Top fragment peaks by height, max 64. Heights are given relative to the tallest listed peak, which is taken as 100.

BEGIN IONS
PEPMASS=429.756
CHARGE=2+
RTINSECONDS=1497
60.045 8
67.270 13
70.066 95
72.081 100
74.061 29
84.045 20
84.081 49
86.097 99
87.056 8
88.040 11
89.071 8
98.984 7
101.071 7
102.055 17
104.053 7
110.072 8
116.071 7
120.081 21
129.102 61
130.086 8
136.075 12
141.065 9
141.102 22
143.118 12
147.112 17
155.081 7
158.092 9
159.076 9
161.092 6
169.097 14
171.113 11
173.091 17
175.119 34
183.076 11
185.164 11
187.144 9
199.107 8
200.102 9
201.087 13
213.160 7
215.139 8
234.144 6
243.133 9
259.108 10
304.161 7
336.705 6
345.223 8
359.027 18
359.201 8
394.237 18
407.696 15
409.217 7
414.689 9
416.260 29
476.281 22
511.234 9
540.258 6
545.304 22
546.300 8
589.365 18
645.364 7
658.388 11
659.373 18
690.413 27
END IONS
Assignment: APTLTTVR, high
Explained intensity: 47%
Organism: Toxoplasma gondii
Residues the ladder does not order: T5-V7
Peak labels: 175.119 = y1, 476.281 = y4, 589.365 = y5, 690.413 = y6, 394.237 = y7++, 169.097 = b2, 158.092 = y1-NH3, 336.705 = y6-H2O++, 141.102 = a2, 171.113 = int(PT-CO), 187.144 = int(TL-CO), 199.107 = int(PT), 215.139 = int(TL), 70.066 = Imm-P, 72.081 = Imm-V, 74.061 = Imm-T, 86.097 = Imm-L/I
Likely interfering peptide: EALEAAVR, charge 2, m/z 429.74; its peaks: 201.087 = b2, 345.223 = y3, 416.260 = y4, 545.304 = y5, 658.388 = y6

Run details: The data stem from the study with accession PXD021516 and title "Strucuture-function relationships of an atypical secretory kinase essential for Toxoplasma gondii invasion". The material is from Toxoplasma gondii GT1. The enzyme used for digestion was trypsin. Analysis was carried out on Q Exactive Plus.